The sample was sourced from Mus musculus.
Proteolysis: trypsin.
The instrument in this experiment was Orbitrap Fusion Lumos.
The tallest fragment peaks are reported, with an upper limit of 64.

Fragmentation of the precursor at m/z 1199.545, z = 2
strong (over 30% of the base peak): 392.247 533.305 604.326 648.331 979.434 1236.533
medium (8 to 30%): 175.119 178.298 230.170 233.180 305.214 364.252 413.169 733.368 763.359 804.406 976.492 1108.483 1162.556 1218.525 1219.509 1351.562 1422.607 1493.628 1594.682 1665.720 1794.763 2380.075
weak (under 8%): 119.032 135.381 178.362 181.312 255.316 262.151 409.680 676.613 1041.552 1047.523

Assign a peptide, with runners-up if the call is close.
[+304.2071]-SPDEATAADQESEDDLSASR
Est. probability: 99%

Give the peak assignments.
y1 = 175.119; y2 = 262.151; y5 = 533.305; y6 = 648.331; y7 = 763.359; y9 = 979.434; y10 = 1108.483; y11 = 1236.533; y12 = 1351.562; y13 = 1422.607; y14 = 1493.628; y15 = 1594.682; y16 = 1665.720; y17 = 1794.763; b1 = 392.247; b3 = 604.326; b4 = 733.368; b5 = 804.406; b7 = 976.492; b8 = 1047.523; b9 = 1162.556; y11-H2O = 1218.525; y11-NH3 = 1219.509; a1 = 364.252; internal PDEA = 413.169; tag ion = 305.214

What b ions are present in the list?
b1, b3, b4, b5, b7, b8 and b9.

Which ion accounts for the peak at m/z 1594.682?
That's y15 at m/z 1594.682, in other words the last 15 residues (TAADQESEDDLSASR), charge 1+.

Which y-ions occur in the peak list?
y1, y2, y5, y6, y7, y9, y10, y11, y12, y13, y14, y15, y16 and y17.

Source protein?
FERM, ARHGEF and pleckstrin domain-containing protein 1 (Farp1, F8VPU2), residues 881 to 900.